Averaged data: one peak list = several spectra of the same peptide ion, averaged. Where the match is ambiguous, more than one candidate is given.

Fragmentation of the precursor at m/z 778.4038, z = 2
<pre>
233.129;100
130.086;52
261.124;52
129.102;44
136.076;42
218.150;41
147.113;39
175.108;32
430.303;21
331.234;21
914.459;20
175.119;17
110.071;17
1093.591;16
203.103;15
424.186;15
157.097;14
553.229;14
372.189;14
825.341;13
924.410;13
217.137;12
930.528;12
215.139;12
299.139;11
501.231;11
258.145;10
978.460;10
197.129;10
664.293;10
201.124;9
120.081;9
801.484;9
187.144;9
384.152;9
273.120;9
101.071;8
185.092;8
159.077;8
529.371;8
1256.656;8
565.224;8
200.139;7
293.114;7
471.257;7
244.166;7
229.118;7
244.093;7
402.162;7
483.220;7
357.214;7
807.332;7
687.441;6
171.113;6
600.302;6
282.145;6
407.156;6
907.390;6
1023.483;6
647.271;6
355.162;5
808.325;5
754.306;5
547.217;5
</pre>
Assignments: y1 +K 147.113, y2 +A 218.150, y3 +I 331.234, y4 +V 430.303, y5 +V 529.371, y7 +SA 687.441, y8 +N 801.484, y9 +E 930.528, y10 +Y 1093.591, y11 +Y 1256.656, b2 +TT 203.103, y1-H2O 129.102, y1-NH3 130.086, y2-H2O 200.139, y2-NH3 201.124, b2-H2O 185.092, b3-H2O 282.145, a2 175.108, SAV internal 258.145, NSA internal 273.120, SAVV internal 357.214, NSAV internal 372.189, ENSA internal 402.162, YEN internal 407.156, PYY internal 424.186, PYYE internal 553.229, PYYENS internal 754.306, imm Y 136.076
Sequence: TTPYYENSAVVIAK, probability 0.99
Modifications: none
Molecular formula: C71H110N16O23
Explained intensity: 51%
Protein match: ABC transporter arginine-binding protein 1 (artJ, P30860)
Position in protein: 101-114
Species: Escherichia coli

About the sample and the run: Origin (species): Escherichia coli. Note that fragmentation was by HCD.